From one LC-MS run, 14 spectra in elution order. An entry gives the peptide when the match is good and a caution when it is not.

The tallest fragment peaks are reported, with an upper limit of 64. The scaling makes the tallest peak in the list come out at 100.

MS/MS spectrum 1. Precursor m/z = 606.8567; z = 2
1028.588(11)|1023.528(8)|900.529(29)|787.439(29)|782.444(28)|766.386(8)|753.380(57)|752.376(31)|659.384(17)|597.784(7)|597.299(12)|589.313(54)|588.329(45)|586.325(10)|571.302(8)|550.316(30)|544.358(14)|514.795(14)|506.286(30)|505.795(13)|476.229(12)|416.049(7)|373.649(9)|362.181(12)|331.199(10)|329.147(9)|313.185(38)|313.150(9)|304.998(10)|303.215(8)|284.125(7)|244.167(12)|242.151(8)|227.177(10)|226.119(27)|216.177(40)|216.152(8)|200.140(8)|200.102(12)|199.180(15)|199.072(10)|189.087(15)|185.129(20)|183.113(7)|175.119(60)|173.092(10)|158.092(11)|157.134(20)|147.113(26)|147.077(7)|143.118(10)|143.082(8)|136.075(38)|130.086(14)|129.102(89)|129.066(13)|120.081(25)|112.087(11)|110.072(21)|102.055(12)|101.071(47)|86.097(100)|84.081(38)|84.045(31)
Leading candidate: LAQLQDQLKR (almost certain, 99%)
Peak labels: 84.045 (imm Q-NH3), 84.081 (imm K-NH3), 86.097 (imm L/I), 101.071 (imm Q), 112.087 (imm R-NH3), 157.134 (a2), 158.092 (y1-NH3), 175.119 (y1), 185.129 (b2), 303.215 (y2), 313.185 (b3), 505.795 (y8-H2O^2), 506.286 (y8-NH3^2), 514.795 (y8^2), 544.358 (y4), 550.316 (y9^2), 659.384 (y5), 787.439 (y6), 900.529 (y7), 1028.588 (y8)

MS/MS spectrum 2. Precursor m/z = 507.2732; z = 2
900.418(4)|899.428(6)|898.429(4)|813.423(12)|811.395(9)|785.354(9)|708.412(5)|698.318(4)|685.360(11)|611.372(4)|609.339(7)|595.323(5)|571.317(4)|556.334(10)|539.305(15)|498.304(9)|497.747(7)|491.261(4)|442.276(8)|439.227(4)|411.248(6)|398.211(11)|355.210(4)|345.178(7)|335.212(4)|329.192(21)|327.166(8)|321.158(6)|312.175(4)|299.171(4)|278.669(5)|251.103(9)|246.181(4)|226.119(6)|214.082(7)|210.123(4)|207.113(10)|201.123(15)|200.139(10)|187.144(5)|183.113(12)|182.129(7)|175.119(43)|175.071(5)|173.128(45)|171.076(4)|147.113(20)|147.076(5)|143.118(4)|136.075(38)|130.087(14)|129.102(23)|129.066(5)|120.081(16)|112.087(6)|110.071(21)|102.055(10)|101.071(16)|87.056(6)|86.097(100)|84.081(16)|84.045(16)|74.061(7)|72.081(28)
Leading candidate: SIQNELPGR (more likely than not, 80%); other (less likely, 20%)
Peak labels: 84.045 (imm E-H2O), 86.097 (imm L/I), 87.056 (imm N), 101.071 (imm Q), 102.055 (imm E), 112.087 (imm R-NH3), 173.128 (a2), 175.119 (y1), 183.113 (b2-H2O), 201.123 (b2), 329.192 (y3), 398.211 (y7-H2O^2), 442.276 (y4), 571.317 (y5), 813.423 (y7)

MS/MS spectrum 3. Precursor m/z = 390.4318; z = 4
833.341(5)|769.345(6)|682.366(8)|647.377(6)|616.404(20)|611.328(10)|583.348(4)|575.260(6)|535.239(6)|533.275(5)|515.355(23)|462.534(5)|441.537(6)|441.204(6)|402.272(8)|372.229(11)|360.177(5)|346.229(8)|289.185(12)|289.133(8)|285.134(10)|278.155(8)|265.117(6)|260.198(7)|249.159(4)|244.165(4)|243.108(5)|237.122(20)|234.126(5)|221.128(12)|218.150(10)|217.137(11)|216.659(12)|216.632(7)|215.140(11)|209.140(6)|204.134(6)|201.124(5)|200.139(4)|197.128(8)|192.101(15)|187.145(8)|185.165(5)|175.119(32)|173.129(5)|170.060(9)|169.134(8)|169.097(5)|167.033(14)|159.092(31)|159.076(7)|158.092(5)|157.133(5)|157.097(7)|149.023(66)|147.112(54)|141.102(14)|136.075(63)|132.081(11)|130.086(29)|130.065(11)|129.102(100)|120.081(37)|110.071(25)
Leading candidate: unidentified

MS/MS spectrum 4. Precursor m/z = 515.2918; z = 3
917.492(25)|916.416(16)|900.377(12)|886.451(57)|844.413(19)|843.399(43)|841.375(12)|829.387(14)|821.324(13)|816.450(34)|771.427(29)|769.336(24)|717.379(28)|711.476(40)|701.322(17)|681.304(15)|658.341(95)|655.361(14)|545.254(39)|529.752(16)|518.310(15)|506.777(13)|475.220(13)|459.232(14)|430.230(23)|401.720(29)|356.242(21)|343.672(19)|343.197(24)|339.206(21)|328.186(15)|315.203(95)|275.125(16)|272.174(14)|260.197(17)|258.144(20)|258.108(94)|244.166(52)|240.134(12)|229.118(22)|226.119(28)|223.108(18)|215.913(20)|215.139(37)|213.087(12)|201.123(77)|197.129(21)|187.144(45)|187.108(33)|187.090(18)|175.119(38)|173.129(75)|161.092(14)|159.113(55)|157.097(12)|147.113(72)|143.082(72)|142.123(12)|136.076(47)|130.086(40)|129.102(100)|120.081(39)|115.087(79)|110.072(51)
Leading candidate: SLHHQTEPQILLK (highly likely, 85%); other (less likely, 15%)
Peak labels: 110.072 (imm H), 129.102 (y1-H2O), 130.086 (y1-NH3), 147.113 (y1), 173.129 (a2), 187.144 (y3^2), 201.123 (b2), 229.118 (b4-H2O^2), 260.197 (y2), 339.206 (int. PQI), 343.672 (b6-H2O^2), 356.242 (y6^2), 529.752 (b9^2), 711.476 (y6)

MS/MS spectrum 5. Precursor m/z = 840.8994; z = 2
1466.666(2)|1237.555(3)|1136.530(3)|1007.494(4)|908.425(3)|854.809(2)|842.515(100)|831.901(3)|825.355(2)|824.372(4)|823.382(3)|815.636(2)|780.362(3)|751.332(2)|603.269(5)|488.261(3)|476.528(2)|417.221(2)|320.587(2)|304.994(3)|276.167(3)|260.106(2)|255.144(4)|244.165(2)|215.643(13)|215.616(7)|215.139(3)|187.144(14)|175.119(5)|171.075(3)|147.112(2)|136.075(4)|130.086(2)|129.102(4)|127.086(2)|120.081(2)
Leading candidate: none found

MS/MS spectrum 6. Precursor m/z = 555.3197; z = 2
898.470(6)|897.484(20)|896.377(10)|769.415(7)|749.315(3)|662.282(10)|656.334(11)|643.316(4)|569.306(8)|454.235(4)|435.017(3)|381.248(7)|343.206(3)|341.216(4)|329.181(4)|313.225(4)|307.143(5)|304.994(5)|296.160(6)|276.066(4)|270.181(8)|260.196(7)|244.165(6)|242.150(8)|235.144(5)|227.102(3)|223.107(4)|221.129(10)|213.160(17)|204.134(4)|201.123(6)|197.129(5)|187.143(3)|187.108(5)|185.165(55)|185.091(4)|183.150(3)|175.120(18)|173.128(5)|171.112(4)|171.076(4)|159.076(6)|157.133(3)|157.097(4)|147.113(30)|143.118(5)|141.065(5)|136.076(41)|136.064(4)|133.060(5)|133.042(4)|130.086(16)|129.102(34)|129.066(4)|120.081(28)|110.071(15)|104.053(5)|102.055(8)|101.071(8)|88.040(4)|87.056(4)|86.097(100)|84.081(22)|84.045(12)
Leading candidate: VIGAISPEPAR (highly likely, 85%); other (less likely, 15%)
Peak labels: 84.045 (imm E-H2O), 86.097 (imm L/I), 102.055 (imm E), 175.120 (y1), 185.165 (a2), 213.160 (b2), 242.150 (int. IGA), 270.181 (b3), 313.225 (a4), 329.181 (int. GAIS), 341.216 (b4), 343.206 (y3), 454.235 (y4-H2O), 569.306 (y5), 656.334 (y6), 769.415 (y7), 897.484 (y9)

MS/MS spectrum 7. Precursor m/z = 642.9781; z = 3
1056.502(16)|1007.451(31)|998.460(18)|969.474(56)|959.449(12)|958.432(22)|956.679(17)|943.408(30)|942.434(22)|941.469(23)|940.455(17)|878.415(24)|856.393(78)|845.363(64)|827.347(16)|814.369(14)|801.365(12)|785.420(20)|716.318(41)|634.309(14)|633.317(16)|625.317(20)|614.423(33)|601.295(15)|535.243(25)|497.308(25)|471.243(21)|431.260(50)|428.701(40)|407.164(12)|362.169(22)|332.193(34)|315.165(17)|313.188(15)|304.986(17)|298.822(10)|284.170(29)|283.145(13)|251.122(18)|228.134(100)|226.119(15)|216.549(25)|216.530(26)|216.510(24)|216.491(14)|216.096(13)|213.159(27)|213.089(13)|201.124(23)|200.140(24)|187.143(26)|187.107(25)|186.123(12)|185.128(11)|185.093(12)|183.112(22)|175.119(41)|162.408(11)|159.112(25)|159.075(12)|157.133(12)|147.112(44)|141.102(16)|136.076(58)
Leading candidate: LAQHYQDLIEDTSEHK (almost certain, 99%)
Peak labels: 136.076 (imm Y), 147.112 (y1), 157.133 (a2), 185.128 (b2), 284.170 (y2), 313.188 (b3), 428.701 (b7^2), 471.243 (int. DLIE), 601.295 (y5), 716.318 (y6), 827.347 (y7-H2O), 845.363 (y7), 856.393 (b7), 958.432 (y8), 969.474 (b8)

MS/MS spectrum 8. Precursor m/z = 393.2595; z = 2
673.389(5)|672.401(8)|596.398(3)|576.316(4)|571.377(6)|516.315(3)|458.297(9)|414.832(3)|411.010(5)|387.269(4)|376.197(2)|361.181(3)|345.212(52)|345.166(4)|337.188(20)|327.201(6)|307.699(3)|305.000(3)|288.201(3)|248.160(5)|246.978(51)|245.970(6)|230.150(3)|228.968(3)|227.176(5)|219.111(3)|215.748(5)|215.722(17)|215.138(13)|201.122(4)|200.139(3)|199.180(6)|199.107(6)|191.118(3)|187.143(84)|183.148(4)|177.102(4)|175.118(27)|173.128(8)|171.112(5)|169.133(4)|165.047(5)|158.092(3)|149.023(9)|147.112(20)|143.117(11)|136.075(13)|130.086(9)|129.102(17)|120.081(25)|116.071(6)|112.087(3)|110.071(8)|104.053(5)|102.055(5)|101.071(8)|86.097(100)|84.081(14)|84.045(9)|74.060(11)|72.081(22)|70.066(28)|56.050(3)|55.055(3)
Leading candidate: TLIIPTK (highly likely, 85%); other (less likely, 15%)
Peak labels: 70.066 (imm P), 74.060 (a1), 84.081 (imm K-NH3), 86.097 (imm L/I), 129.102 (y1-H2O), 130.086 (y1-NH3), 147.112 (y1), 171.112 (int. PT-CO), 187.143 (a2), 199.107 (int. PT), 199.180 (int. LI-CO), 215.138 (b2), 227.176 (int. LI), 230.150 (y2-H2O), 248.160 (y2), 327.201 (y3-H2O), 345.212 (y3), 458.297 (y4), 571.377 (y5)

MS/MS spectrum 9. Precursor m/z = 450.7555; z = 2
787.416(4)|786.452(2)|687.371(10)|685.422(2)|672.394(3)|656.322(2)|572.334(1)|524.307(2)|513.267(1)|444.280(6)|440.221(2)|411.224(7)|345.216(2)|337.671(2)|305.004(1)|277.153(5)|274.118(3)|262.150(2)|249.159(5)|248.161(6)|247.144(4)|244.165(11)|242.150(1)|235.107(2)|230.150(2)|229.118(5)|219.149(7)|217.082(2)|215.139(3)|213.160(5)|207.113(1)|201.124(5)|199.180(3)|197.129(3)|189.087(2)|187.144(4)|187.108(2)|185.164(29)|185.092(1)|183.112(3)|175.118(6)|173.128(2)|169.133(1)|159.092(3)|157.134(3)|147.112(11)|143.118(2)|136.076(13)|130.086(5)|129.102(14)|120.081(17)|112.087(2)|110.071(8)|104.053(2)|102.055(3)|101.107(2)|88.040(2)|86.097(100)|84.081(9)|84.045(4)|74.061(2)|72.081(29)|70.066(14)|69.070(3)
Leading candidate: IDVDLTPK (about even, 45%); IDLSDLPK (less likely, 20%); other (less likely, 35%)
More than one sequence is compatible with the scan.
Peak labels (best match): 70.066 (imm P), 72.081 (imm V), 74.061 (imm T), 84.081 (imm K-NH3), 86.097 (imm L/I), 88.040 (imm D), 101.107 (imm K), 129.102 (y1-H2O), 130.086 (y1-NH3), 147.112 (y1), 187.144 (int. LT-CO), 197.129 (int. LT-H2O), 201.124 (a2), 215.139 (int. LT), 229.118 (b2), 244.165 (y2), 345.216 (y3), 672.394 (y6), 787.416 (y7)

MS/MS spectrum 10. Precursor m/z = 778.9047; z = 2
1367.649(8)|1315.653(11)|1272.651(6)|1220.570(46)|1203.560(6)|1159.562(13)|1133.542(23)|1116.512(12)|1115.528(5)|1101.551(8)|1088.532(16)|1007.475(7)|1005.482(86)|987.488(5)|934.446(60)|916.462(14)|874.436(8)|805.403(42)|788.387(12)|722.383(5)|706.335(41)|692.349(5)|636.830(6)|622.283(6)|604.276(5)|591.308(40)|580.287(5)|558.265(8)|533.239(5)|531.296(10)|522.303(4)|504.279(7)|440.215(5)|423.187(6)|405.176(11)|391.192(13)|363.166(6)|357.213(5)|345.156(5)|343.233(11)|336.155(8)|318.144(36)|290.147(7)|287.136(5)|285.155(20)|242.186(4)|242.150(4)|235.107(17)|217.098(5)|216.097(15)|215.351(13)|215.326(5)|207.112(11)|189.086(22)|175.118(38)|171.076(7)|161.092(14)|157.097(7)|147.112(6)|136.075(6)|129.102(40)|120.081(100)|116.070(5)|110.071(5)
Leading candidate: GVQLAGDKPC[Carbamidomethyl]LGWR (highly likely, 90%)
Peak labels: 129.102 (a2), 157.097 (b2), 175.118 (y1), 285.155 (b3), 580.287 (y10^2), 636.830 (y11^2), 692.349 (y12-NH3^2), 788.387 (y6), 1088.532 (y9), 1159.562 (y10), 1272.651 (y11)

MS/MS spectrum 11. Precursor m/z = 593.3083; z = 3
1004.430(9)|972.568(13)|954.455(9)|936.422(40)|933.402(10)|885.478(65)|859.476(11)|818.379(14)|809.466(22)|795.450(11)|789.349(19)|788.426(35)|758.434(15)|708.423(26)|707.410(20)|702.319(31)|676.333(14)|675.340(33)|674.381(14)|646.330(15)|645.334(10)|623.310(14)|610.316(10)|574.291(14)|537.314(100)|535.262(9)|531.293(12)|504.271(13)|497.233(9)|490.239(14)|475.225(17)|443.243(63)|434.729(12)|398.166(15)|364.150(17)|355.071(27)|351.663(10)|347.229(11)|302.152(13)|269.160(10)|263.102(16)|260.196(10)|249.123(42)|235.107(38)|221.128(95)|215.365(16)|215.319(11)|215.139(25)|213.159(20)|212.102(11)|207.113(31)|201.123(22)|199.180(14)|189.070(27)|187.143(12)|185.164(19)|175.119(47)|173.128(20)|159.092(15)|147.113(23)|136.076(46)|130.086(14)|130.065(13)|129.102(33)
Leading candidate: no peptide assigned

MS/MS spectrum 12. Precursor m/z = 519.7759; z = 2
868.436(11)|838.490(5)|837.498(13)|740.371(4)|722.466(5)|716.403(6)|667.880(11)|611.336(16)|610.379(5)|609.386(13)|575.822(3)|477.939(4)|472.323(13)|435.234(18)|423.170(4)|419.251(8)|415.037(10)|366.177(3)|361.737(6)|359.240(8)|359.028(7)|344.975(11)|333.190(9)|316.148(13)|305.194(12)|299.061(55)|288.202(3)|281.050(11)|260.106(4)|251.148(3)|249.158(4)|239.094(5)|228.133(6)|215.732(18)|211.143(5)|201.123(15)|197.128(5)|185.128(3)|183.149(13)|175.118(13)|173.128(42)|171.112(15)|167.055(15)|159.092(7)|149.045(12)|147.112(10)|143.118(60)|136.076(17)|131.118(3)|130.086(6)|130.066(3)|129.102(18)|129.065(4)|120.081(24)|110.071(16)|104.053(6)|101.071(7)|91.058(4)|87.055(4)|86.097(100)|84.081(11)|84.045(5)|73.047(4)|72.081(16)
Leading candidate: GLGAMYLWK (about even, 60%); other (about even, 40%)
Peak labels: 84.081 (imm K-NH3), 86.097 (imm L/I), 104.053 (imm M), 129.102 (y1-H2O), 130.086 (y1-NH3), 136.076 (imm Y), 143.118 (a2), 147.112 (y1), 159.092 (imm W), 171.112 (b2), 228.133 (b3), 260.106 (int. GAM), 333.190 (y2), 423.170 (int. GAMY), 740.371 (y5), 868.436 (y7)

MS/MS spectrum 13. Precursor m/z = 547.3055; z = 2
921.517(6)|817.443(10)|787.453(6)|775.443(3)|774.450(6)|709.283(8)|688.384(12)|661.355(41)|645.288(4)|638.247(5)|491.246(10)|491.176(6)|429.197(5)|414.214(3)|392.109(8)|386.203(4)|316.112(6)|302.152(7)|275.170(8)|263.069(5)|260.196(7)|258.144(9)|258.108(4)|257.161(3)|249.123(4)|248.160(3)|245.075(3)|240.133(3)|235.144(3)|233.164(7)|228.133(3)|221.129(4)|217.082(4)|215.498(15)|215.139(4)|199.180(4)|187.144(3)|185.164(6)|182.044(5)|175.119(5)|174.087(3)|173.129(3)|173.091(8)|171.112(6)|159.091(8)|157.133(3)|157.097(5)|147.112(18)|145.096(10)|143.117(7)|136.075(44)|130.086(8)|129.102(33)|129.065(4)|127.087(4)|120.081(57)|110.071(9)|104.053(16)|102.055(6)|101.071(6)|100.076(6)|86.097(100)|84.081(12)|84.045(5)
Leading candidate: ATFLWNITK (more likely than not, 80%); other (less likely, 20%)
Peak labels: 84.081 (imm K-NH3), 86.097 (imm L/I), 120.081 (imm F), 129.102 (y1-H2O), 130.086 (y1-NH3), 145.096 (a2), 147.112 (y1), 159.091 (imm W), 173.091 (b2), 187.144 (int. IT-CO), 215.139 (int. IT), 221.129 (int. TF-CO), 228.133 (int. NI), 248.160 (y2), 249.123 (int. TF), 302.152 (b3-H2O), 414.214 (int. LWN), 774.450 (y6), 921.517 (y7)

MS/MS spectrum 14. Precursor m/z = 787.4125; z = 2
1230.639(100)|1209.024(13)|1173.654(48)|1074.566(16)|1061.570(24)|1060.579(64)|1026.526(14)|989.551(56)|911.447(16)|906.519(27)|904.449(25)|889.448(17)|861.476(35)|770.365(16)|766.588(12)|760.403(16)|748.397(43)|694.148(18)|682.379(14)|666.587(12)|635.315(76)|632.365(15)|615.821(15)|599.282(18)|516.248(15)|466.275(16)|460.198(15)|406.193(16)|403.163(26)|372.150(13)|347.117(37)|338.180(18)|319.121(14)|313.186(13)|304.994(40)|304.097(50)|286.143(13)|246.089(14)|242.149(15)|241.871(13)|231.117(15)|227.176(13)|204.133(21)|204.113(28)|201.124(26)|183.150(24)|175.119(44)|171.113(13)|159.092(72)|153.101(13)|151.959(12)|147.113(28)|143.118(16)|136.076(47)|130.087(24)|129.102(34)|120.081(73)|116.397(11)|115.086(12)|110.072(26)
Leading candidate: not identified

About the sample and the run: Enzymatic digestion was performed using trypsin. Data were collected with HCD fragmentation on Q Exactive HF-X.